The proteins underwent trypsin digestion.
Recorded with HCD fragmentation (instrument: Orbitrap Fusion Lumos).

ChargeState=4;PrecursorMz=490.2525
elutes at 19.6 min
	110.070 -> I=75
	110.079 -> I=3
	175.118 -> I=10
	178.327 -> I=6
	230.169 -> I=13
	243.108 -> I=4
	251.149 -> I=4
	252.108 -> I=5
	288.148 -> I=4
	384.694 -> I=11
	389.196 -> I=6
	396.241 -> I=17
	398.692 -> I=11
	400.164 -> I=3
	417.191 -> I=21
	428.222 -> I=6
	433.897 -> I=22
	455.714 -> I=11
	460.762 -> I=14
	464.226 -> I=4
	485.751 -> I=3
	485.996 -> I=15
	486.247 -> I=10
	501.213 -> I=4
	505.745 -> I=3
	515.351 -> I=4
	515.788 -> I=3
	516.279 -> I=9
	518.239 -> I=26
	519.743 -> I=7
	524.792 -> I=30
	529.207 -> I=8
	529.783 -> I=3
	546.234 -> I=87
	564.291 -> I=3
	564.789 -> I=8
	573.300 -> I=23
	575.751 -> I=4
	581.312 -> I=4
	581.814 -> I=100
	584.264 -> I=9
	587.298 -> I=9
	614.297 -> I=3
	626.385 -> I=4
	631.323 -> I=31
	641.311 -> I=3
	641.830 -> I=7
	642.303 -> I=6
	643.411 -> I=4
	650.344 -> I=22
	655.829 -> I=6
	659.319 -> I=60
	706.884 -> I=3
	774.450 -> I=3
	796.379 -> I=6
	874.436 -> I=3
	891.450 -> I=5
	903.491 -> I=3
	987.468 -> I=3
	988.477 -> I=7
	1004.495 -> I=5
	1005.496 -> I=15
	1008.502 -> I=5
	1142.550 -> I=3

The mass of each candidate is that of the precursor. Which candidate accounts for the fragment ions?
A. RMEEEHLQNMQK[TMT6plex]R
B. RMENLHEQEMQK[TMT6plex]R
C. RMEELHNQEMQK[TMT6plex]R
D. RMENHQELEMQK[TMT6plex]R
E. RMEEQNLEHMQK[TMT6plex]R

Chosen: C (RMEELHNQEMQK[TMT6plex]R). How many b and y ions match? 7 for A, 9 for B, 17 for C, 7 for D and 7 for E.

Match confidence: very high
Assigned peaks: y7²⁺ at 581.814 | b4 at 546.234 | immonium H at 110.070 | b5 at 659.319 | a5 at 631.323 | y6²⁺ at 524.792 | a4 at 518.239 | y7-NH3²⁺ at 573.300 | y8²⁺ at 650.344 | y8³⁺ at 433.897 | b3 at 417.191 | y4²⁺ at 396.241 | precursor-NH3⁴⁺ at 485.996 | y5²⁺ at 460.762 | tag ion at 230.169 | b6²⁺ at 398.692 | b7²⁺ at 455.714 | precursor-NH3⁴⁺ iso1 at 486.247 | y1 at 175.118 | y6-NH3²⁺ at 516.279 | b9²⁺ at 584.264 | b4-NH3 at 529.207 | b8²⁺ at 519.743 | y8-NH3²⁺ at 641.830 | b6 at 796.379 | a3 at 389.196 | int. HN at 252.108 | y2-NH3 at 515.351 | int. LH at 251.149 | b2 at 288.148 | int. NQ at 243.108 | y3-NH3 at 643.411 | b9-NH3²⁺ at 575.751 | b3-NH3 at 400.164 | y6-H2O²⁺ at 515.788 | y4-NH3 at 774.450 | b5-H2O at 641.311 | y5-NH3 at 903.491 | precursor-H2O⁴⁺ at 485.751 | y9²⁺ at 706.884